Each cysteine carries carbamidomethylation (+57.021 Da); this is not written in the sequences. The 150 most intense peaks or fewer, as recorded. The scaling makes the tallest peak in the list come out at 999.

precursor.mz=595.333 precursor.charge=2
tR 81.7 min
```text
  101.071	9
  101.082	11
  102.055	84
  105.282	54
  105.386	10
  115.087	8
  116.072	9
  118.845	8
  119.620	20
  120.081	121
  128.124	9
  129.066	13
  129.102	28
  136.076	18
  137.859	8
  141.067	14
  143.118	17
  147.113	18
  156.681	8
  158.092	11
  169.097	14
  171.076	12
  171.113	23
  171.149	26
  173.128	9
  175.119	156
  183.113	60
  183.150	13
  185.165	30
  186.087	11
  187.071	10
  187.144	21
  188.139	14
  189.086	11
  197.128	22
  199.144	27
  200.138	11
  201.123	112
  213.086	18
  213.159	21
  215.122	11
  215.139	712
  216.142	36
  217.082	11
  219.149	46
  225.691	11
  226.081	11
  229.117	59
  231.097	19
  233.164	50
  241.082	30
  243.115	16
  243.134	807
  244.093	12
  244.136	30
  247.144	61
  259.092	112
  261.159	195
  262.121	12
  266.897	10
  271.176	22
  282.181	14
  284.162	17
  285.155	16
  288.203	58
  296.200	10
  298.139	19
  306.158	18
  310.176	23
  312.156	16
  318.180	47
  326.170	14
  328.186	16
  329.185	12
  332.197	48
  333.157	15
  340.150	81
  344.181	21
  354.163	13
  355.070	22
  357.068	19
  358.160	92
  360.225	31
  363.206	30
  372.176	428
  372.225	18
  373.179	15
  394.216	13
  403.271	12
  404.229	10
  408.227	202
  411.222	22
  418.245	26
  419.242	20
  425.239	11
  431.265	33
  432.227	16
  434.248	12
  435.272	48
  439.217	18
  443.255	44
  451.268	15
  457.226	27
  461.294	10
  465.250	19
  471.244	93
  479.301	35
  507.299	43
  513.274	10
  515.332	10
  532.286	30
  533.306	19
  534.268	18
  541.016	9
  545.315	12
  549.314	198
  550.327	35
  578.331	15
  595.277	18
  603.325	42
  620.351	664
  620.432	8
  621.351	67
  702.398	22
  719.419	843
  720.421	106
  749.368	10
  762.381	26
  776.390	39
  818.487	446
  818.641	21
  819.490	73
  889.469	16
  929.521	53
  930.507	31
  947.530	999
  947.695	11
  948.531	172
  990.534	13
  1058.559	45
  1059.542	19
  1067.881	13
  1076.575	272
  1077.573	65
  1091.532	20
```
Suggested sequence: IEEVVANFLR
Estimated confidence: confident, 99%
Intensity explained: 80%
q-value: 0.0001
Residues whose order the peaks leave open: none
Marked peaks: 102.06 imm(E), 120.08 imm(F), 143.12 int. VA-CO, 158.09 y1-NH3, 171.11 int. VA, 171.15 int. VV-CO, 175.12 y1, 186.09 int. AN, 199.14 int. VV, 201.12 int. EV-CO, 215.14 a2, 216.14 a2 isotope, 229.12 int. EV, 231.10 int. EE-CO, 233.16 int. FL-CO, 241.08 int. EE-H2O, 243.13 b2, 244.14 b2 isotope, 259.09 int. EE, 261.16 int. FL, 271.18 y2-NH3, 285.16 int. VAN, 288.20 y2, 310.18 int. EVV-H2O, 328.19 int. EVV, 333.16 int. ANF, 340.15 int. EEV-H2O, 344.18 a3, 354.16 b3-H2O, 358.16 int. EEV, 372.18 b3, 373.18 b3 isotope, 418.25 y3-NH3, 432.23 int. VANF, 435.27 y3, 457.23 int. EEVV, 471.24 b4, 532.29 y4-NH3, 549.31 y4, 603.33 y5-NH3, 620.35 y5, 621.35 y5 isotope, 702.40 y6-NH3, 719.42 y6, 720.42 y6 isotope, 818.49 y7, 819.49 y7 isotope, 929.52 y8-H2O, 930.51 y8-NH3, 947.53 y8, 948.53 y8 isotope, 1058.56 y9-H2O, 1059.54 y9-NH3, 1076.58 y9, 1077.57 y9 isotope

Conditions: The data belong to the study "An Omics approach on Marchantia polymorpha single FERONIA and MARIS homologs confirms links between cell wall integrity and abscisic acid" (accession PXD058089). Taxon: Marchantia polymorpha. Conditions of this sample: run type: fraction series; material: thallus with rhizoids; pooled conditions: Tak-1, Tak-2, Mpfer-1, Mpmri-1; extract: strong cation exchange fractionation; fraction: SCX fraction 7. enzyme=trypsin. MS2 spectra: HCD, acquired on Q Exactive Plus.